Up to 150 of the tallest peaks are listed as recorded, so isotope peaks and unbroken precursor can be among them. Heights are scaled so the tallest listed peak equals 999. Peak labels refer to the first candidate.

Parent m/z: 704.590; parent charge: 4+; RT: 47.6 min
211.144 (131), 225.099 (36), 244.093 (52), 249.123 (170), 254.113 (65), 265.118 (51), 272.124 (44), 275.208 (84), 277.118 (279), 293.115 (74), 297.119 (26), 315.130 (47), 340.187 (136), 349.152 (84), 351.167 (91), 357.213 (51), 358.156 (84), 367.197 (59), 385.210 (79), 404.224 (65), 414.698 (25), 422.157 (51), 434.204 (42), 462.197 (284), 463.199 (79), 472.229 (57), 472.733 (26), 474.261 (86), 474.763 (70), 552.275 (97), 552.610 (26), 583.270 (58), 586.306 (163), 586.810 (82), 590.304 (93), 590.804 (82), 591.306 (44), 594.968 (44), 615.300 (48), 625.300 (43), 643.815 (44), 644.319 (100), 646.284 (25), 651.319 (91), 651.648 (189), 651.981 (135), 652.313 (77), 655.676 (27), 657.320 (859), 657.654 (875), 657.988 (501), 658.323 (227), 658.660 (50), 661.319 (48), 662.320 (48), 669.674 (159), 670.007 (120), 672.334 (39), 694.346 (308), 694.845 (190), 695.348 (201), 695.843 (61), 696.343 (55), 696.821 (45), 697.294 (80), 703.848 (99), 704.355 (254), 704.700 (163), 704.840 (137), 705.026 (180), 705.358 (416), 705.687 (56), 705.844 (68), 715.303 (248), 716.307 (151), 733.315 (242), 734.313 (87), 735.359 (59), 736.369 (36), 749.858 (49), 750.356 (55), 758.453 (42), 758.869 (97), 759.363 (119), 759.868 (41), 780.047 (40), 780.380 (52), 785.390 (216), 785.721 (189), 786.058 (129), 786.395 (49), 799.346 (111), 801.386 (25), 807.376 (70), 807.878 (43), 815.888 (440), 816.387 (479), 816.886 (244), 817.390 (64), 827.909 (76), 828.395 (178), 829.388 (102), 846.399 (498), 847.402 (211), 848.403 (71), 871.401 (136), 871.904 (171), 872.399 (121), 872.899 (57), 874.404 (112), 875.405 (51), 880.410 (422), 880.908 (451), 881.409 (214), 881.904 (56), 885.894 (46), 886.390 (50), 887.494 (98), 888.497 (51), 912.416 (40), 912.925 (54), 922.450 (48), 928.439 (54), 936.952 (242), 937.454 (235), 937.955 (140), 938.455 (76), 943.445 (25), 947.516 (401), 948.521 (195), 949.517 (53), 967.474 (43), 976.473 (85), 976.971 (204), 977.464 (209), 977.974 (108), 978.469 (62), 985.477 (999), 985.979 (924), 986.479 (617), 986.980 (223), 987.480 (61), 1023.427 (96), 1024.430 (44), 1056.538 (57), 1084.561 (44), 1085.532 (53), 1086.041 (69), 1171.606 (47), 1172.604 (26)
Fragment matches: [(275.208, "y2 +KK"), (947.516, "y9"), (474.261, "y9^2+"), (1171.606, "y11 +SH"), (586.306, "y11^2+"), (643.815, "y12^2+ +D"), (694.346, "y13^2+ +T"), (758.869, "y14^2+ +E"), (815.888, "y15^2+ +N"), (880.410, "y16^2+ +E"), (936.952, "y17^2+ +L"), (985.477, "y18^2+ +P"), (657.320, "y18^3+"), (1085.532, "y20^2+ +SL"), (785.390, "y22^3+ +PS"), (277.118, "b2 +FE"), (462.197, "b4 +GQ"), (646.284, "b6 +PS"), (733.315, "b7 +S"), (846.399, "b8 +L"), (943.445, "b9 +P"), (1056.538, "b10 +L"), (749.858, "y14-18^2+"), (750.356, "y14-17^2+"), (807.376, "y15-17^2+"), (871.401, "y16-18^2+"), (871.904, "y16-17^2+"), (928.439, "y17-17^2+"), (976.473, "y18-18^2+"), (976.971, "y18-17^2+"), (715.303, "b7-18"), (828.395, "b8-18"), (249.123, "a2"), (434.204, "a4"), (211.144, "LP internal"), (225.099, "SH internal"), (244.093, "EN internal"), (254.113, "PSS-18 internal"), (272.124, "PSS internal"), (297.119, "EGQ-18 internal"), (315.130, "EGQ internal"), (340.187, "PLE internal"), (385.210, "PSSL internal"), (583.270, "PLENE internal"), (463.199, "b4 isotope"), (474.763, "y9^2+ isotope"), (586.810, "y11^2+ isotope"), (657.654, "y18^3+ isotope"), (657.988, "y18^3+ 2nd isotope"), (658.323, "y18^3+ 3rd isotope"), (694.845, "y13^2+ isotope"), (695.348, "y13^2+ 2nd isotope"), (716.307, "b7-18 isotope"), (734.313, "b7 isotope"), (785.721, "y22^3+ isotope"), (786.058, "y22^3+ 2nd isotope"), (786.395, "y22^3+ 3rd isotope"), (807.878, "y15-17^2+ isotope"), (816.387, "y15^2+ isotope"), (816.886, "y15^2+ 2nd isotope"), (817.390, "y15^2+ 3rd isotope"), (847.402, "b8 isotope"), (848.403, "b8 2nd isotope"), (872.399, "y16-17^2+ isotope"), (872.899, "y16-17^2+ 2nd isotope"), (880.908, "y16^2+ isotope"), (881.409, "y16^2+ 2nd isotope"), (881.904, "y16^2+ 3rd isotope"), (937.454, "y17^2+ isotope"), (937.955, "y17^2+ 2nd isotope"), (938.455, "y17^2+ 3rd isotope"), (948.521, "y9 isotope"), (949.517, "y9 2nd isotope"), (977.464, "y18-17^2+ isotope"), (977.974, "y18-17^2+ 2nd isotope"), (978.469, "y18-17^2+ 3rd isotope"), (985.979, "y18^2+ isotope"), (986.479, "y18^2+ 2nd isotope"), (986.980, "y18^2+ 3rd isotope"), (1086.041, "y20^2+ isotope"), (1172.604, "y11 isotope")]
Potential peptides: {"FEGQPSSLPLENETDSHPSSSNTVKK": "very high, 99%"}
PTMs: none | Elemental formula: C119H187N33O46 | Monoisotopic mass: 2814.3308 Da | Intensity explained: 74% | Backbone bonds with an ion: 14 of 25 | Organism: Homo sapiens

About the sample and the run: This sample is of Homo sapiens origin. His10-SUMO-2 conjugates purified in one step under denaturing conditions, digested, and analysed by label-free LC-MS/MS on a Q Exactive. The sample: strain: U2OS; treatment: untreated; time: 0 h; extract: His10-SUMO-2 conjugate purification (denaturing). Digest: trypsin. Fragmented by HCD.